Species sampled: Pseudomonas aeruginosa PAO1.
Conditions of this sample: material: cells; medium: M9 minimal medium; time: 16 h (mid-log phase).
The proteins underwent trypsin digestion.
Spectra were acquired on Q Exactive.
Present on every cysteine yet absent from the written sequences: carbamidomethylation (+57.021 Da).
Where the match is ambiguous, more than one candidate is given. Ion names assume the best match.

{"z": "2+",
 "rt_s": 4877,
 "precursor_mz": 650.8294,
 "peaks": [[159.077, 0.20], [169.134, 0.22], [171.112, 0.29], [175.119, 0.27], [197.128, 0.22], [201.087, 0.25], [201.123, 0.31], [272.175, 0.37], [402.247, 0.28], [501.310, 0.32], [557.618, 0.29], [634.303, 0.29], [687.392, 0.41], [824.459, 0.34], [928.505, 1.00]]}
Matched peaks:
175.119,y1
402.247,y3
501.310,y4
687.392,y5
824.459,y6
Shortlist: {"FTNNHWVINR": 0.99}
PTMs: none | Theoretical neutral mass: 1299.6473 Da | Error: -2.3 ppm | Intensity explained: 32% | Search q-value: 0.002 | From protein: Glucokinase (glk, Q9HZ46) | Residues: 83-92 | Neutral mass: 1299.644 Da